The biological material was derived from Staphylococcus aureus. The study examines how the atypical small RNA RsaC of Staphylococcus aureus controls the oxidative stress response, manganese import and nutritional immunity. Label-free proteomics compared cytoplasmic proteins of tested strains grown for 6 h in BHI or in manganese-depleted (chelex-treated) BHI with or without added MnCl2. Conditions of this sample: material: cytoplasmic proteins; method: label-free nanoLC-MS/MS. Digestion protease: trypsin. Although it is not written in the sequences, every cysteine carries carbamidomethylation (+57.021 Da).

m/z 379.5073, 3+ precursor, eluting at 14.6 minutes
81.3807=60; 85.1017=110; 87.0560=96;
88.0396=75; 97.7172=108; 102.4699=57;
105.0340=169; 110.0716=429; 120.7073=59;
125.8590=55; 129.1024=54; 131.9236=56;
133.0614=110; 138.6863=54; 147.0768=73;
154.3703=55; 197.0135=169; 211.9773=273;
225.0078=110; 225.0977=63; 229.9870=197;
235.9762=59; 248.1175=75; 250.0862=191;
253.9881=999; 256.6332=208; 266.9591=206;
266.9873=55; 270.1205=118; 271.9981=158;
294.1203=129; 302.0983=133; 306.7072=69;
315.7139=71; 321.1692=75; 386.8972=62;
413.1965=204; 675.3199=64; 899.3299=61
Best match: SSHPTDNKHN [very likely]
Calculated monoisotopic mass: 1135.5006 Da | Bond coverage: 4 of 9 | Residues the ladder does not order: S1-H3, P4-D6, N7-K8
Assigned peaks: 133.0614 (y1+) | 270.1205 (y2+) | 256.6332 (y4++) | 413.1965 (y7++) | 248.1175 (y4-NH3++) | 294.1203 (b3-H2O+) | 147.0768 (a2+) | 87.0560 (N immonium) | 88.0396 (D immonium) | 110.0716 (H immonium)